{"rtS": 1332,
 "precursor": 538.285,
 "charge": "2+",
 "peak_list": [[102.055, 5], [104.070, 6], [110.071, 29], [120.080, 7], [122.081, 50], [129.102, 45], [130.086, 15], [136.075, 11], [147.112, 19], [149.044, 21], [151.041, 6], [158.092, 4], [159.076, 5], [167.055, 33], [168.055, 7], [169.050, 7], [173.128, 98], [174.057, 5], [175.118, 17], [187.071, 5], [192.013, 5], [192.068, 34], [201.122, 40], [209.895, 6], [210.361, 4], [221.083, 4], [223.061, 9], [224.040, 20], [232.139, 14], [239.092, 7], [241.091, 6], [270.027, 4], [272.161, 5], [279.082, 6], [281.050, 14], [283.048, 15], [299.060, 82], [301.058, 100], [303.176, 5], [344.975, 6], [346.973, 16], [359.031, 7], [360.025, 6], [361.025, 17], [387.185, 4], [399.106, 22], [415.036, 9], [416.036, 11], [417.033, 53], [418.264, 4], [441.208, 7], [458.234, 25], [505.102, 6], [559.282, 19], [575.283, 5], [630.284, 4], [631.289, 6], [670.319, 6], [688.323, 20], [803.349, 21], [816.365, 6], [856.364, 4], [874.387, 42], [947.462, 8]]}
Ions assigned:
147.112  y1 +K
418.264  y4 +SAI
947.462  y9
816.365  b8
129.102  y1-H2O
130.086  y1-NH3
Best candidate: KDDAIDSAIK - 0.90
Mods: none | Molecular formula: C45H78N12O18 | Calculated mass: 1074.5557 Da | Intensity explained: 9% | Bonds covered: 4 of 9 | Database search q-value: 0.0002 | Order not shown by the fragments: D2-D6, S7-A8

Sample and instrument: Proteolysis was carried out with trypsin. Mass spectrometer: Q Exactive HF.